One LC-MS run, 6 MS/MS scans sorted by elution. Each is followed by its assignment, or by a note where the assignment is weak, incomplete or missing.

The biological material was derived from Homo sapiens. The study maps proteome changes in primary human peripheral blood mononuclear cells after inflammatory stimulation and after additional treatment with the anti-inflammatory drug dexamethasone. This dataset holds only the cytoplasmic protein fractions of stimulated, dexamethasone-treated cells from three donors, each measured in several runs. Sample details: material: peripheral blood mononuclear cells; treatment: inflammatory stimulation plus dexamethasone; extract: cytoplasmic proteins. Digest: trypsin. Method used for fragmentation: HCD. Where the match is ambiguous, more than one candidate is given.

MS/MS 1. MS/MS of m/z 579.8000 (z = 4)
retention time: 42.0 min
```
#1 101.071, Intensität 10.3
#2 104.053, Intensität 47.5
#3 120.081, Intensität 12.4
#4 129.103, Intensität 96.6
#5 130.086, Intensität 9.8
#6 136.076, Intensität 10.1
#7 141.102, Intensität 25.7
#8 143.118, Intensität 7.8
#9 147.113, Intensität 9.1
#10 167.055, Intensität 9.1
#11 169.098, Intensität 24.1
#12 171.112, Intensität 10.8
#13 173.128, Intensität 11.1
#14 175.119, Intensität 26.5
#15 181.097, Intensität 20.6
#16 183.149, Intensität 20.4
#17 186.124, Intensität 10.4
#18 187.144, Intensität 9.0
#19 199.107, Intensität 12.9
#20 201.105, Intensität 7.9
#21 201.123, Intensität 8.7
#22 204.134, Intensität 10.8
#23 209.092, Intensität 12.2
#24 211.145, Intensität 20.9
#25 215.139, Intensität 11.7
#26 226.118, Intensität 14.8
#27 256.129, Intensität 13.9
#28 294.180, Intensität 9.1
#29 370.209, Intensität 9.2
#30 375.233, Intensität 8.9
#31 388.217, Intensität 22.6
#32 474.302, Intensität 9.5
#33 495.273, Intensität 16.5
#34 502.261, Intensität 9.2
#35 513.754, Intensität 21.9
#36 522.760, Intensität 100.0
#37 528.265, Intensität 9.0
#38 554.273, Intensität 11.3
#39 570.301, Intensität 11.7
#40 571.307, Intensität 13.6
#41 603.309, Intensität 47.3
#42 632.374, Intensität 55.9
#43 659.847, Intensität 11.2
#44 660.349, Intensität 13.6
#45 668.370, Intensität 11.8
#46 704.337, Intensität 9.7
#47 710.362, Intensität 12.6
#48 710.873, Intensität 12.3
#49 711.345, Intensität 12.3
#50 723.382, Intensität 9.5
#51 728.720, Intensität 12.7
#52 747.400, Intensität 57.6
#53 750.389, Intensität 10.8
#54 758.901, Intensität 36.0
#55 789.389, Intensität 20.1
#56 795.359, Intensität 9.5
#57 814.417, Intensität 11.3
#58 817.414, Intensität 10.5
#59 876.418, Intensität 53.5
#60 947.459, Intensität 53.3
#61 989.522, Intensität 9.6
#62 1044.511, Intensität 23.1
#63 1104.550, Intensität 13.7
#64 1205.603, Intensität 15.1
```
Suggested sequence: MPSGKVAQ(deam)PTITDNKDGTVTVR
Confidence in the match: medium, 80%
Next best: MPSGKVAQPTITDNKDGTVTVR selected as M+1, very low, 15%
From protein: Filamin-A (FLNA, P21333)
Peaks accounted for (best match): 175.12: y1, 375.23: y3, 474.30: y4, 632.37: y6, 747.40: y7, 989.52: y9, 495.27: y9²⁺, 1104.55: y10, 1205.60: y11, 603.31: y11²⁺, 659.85: y12²⁺, 710.36: y13²⁺, 758.90: y14²⁺, 750.39: y14-NH3²⁺, 814.42: y15-H2O²⁺, 201.11: a2, 370.21: int PSGK, 528.27: int PTITD, 104.05: imm(M), 660.35: y12²⁺+i

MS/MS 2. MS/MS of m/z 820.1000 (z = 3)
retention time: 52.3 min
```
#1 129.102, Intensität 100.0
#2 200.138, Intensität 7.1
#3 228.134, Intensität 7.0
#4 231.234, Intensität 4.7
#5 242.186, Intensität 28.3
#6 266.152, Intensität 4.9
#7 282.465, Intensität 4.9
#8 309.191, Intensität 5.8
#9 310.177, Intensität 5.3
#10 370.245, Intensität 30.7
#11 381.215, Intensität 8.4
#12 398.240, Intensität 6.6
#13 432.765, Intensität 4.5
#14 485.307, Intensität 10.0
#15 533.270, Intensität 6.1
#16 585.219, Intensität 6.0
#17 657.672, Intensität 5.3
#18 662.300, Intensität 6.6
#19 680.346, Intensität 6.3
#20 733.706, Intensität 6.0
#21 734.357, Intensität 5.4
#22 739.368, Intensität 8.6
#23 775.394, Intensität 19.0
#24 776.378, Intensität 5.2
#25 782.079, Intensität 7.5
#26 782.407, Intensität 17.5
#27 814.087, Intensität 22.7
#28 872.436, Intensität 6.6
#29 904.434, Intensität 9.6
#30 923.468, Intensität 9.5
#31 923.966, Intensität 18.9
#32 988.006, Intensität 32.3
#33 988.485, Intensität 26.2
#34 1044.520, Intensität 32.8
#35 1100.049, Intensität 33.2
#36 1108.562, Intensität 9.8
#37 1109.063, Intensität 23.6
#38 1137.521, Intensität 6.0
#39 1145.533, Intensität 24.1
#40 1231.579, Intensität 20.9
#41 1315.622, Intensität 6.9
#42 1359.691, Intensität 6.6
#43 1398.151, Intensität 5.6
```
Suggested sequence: LKQIEEQTKKAQQELEEQTR selected as M+1
Confidence in the match: medium, 75%
Next best: LKQIEEQ(deam)TKKAQQELEEQTR, very low, 10%
From protein: Moesin (MSN, P26038)
Peaks accounted for (best match): 533.27: y4, 662.30: y5, 775.39: y6, 904.43: y7, 1231.58: y10, 1359.69: y11, 680.35: y11²⁺, 923.47: y15²⁺, 988.01: y16²⁺, 1044.52: y17²⁺, 1108.56: y18²⁺, 782.08: y19³⁺, 242.19: b2, 370.25: b3, 1100.05: y18-NH3²⁺, 814.09: precursor-NH3³⁺, 200.14: int KA, 782.41: y19³⁺+i, 923.97: y15²⁺+i, 1109.06: y18²⁺+i

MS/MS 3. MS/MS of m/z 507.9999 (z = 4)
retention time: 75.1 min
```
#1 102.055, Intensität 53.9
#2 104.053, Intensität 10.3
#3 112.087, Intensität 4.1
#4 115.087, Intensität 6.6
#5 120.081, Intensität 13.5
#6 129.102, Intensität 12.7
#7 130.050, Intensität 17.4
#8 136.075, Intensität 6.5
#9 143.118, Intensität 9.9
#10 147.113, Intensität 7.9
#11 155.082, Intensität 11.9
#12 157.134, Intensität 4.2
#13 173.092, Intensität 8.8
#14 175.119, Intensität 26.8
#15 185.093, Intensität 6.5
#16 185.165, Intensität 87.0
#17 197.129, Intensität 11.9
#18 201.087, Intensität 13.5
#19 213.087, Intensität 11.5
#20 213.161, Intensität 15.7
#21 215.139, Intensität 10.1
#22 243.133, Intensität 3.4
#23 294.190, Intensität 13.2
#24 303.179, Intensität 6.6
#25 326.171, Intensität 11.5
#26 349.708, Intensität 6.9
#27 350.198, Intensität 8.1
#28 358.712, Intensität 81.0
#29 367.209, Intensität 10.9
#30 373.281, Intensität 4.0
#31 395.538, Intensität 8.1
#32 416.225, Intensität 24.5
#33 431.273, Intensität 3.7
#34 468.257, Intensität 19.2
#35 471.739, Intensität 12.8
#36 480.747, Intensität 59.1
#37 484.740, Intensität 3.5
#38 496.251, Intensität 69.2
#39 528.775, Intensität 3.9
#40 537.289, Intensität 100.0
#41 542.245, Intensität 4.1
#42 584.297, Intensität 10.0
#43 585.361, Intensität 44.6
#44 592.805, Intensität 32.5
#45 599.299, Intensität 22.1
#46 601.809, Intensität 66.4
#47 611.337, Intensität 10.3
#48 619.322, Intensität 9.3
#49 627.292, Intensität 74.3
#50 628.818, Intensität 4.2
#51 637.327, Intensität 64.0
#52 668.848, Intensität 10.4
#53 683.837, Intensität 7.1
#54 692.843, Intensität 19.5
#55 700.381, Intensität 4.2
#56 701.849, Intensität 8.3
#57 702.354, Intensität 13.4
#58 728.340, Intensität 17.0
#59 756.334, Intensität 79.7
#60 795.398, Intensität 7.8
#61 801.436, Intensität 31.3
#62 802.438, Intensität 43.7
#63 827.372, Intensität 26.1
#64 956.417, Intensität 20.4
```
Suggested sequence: (pyro)-QVREMEAELEDERKQR
Confidence in the match: high, 99%
Chemical formula: C82H137N27O31S; Precursor error: +0.5 ppm; Bonds covered: 13 of 15; From protein: Myosin-9 (MYH9, P35579)
Peaks accounted for: 175.12: y1, 303.18: y2, 431.27: y3, 294.19: y4²⁺, 358.71: y5²⁺, 416.23: y6²⁺, 480.75: y7²⁺, 537.29: y8²⁺, 601.81: y9²⁺, 637.33: y10²⁺, 701.85: y11²⁺, 367.21: b3, 496.25: b4, 627.29: b5, 756.33: b6, 827.37: b7, 956.42: b8, 349.71: y5-H2O²⁺, 350.20: y5-NH3²⁺, 471.74: y7-H2O²⁺, 528.78: y8-NH3²⁺, 592.81: y9-H2O²⁺, 628.82: y10-NH3²⁺, 692.84: y11-H2O²⁺, 468.26: a4, 599.30: a5, 728.34: a6, 173.09: int EA-CO, 201.09: int EA, 215.14: int EL-CO, 243.13: int EL, 102.06: imm(E), 104.05: imm(M), 112.09: imm(R-NH3), 702.35: y11²⁺+i

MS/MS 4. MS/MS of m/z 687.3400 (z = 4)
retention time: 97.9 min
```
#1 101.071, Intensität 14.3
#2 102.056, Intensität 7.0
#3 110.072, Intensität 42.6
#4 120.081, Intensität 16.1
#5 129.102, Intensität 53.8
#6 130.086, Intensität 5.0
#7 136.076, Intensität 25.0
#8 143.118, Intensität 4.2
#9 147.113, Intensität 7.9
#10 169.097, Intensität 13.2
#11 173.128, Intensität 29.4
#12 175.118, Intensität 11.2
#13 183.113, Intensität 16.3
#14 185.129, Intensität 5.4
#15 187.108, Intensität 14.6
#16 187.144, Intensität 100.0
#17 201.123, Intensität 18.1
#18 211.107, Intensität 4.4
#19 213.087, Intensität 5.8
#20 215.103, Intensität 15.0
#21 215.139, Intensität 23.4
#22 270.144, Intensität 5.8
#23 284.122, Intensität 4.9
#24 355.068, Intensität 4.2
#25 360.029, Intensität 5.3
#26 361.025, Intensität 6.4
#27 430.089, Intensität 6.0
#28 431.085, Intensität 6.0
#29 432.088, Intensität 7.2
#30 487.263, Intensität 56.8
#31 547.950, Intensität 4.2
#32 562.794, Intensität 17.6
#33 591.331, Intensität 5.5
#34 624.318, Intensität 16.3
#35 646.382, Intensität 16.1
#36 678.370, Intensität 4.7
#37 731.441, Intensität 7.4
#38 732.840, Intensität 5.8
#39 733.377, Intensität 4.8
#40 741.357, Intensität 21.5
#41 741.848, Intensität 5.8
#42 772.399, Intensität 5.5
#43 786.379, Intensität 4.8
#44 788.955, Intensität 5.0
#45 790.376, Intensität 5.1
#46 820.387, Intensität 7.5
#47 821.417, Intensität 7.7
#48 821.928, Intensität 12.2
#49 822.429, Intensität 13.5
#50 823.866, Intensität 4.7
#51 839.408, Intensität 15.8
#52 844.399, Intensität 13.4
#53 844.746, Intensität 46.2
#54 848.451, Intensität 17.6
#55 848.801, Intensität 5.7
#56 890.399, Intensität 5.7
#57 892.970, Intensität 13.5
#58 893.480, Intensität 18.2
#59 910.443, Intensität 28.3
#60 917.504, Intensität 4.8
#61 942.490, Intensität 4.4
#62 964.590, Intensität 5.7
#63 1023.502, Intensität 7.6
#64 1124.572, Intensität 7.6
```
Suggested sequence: TLYGRPN(deam)WDNEFKTIASQHPNTR
Confidence in the match: medium, 75%
Next best: TLYGRPNWDN(deam)EFKTIASQHPNTR, very low, 15%; TLYGRPNWDNEFKTIASQHPNTR selected as M+1, very low, 10%
From protein: NADPH oxidase 2 (CYBB, P04839)
Peaks accounted for (best match): 175.12: y1, 487.26: y4, 624.32: y5, 839.41: y7, 910.44: y8, 1124.57: y10, 562.79: y10²⁺, 821.93: y14²⁺, 790.38: y20³⁺, 844.75: y21³⁺, 215.14: b2, 591.33: b5, 786.38: b20³⁺, 821.42: y7-H2O, 187.14: a2, 185.13: int IA, 213.09: int PN(deam), 101.07: imm(Q), 102.06: imm(E), 110.07: imm(H), 120.08: imm(F), 136.08: imm(Y), 822.43: y14²⁺+i

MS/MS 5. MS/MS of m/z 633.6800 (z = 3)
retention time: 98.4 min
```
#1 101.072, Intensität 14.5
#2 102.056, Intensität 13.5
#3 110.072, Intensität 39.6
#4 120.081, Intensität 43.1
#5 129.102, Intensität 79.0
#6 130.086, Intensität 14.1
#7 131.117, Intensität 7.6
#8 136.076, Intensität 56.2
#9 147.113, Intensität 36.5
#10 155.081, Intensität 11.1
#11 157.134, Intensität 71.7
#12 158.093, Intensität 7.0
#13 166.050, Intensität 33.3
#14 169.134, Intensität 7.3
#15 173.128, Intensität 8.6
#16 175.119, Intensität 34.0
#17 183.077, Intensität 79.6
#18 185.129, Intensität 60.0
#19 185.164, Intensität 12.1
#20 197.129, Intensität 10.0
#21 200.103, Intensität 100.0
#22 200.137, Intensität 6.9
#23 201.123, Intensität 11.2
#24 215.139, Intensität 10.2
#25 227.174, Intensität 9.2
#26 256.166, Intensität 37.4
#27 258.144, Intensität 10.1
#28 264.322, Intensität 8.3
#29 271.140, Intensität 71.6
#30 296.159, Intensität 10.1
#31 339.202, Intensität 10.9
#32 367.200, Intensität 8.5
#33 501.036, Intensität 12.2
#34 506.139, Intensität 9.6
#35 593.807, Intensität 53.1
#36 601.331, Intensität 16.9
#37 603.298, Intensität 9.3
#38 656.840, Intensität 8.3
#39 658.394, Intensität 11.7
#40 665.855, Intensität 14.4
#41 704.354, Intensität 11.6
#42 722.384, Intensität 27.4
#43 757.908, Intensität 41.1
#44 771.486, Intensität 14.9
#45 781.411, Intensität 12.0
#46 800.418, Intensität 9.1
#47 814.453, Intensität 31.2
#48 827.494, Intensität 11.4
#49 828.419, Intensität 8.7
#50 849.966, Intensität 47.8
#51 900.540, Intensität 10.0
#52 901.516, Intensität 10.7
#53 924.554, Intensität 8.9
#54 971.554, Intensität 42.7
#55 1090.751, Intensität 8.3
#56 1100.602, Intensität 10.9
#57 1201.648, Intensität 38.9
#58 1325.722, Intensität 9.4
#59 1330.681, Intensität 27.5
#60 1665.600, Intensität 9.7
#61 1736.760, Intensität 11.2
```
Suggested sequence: AQALAIETEAELQRVQK selected as M+1
Confidence in the match: fairly high, 90%
Chemical formula: C81H140N24O28; Bonds covered: 12 of 16; From protein: Major vault protein (MVP, Q14764)
Peaks accounted for: 147.11: y1, 658.39: y5, 771.49: y6, 900.54: y7, 971.55: y8, 1100.60: y9, 1201.65: y10, 601.33: y10²⁺, 1330.68: y11, 665.86: y11²⁺, 722.38: y12²⁺, 757.91: y13²⁺, 814.45: y14²⁺, 849.97: y15²⁺, 200.10: b2, 271.14: b3, 129.10: y1-H2O, 130.09: y1-NH3, 258.14: y2-NH3, 656.84: y11-H2O²⁺, 183.08: b2-NH3, 367.20: b4-NH3, 781.41: b8-NH3, 157.13: int AL-CO, 185.13: int AL, 256.17: int ALA, 101.07: imm(Q), 102.06: imm(E)

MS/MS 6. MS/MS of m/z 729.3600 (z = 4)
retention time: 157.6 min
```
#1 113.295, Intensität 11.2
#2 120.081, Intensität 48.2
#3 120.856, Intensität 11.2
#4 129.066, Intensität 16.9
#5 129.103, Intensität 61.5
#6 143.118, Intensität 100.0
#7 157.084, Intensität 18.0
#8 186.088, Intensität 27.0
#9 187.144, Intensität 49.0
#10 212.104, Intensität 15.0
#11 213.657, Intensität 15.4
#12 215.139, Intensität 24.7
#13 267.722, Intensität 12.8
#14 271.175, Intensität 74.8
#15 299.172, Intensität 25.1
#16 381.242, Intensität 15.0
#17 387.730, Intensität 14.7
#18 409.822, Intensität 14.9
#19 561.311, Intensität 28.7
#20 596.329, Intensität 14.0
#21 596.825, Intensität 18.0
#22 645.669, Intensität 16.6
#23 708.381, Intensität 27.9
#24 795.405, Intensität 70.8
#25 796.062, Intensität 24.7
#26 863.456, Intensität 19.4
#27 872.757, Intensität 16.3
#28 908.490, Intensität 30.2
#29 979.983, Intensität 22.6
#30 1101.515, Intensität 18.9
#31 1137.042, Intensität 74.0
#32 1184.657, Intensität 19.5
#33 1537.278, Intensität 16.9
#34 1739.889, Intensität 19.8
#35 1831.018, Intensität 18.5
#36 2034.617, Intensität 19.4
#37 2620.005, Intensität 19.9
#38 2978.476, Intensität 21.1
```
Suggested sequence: AGGIETIAN(deam)EFSDRC(cam)TPSVISFGSKNR
Confidence in the match: medium, 70%
Next best: AGGIETIANEFSDRC(cam)TPSVISFGSKNR selected as M+1, very low, 20%
From protein: Heat shock protein 105 kDa (HSPH1, Q92598)
Peaks accounted for (best match): 561.31: y5, 708.38: y6, 795.41: y7, 908.49: y8, 596.33: y11²⁺, 1101.52: y19²⁺, 1137.04: y20²⁺, 796.06: y21³⁺, 872.76: y23³⁺, 129.07: b2, 186.09: b3, 299.17: b4, 271.18: a4, 120.08: imm(F), 596.83: y11²⁺+i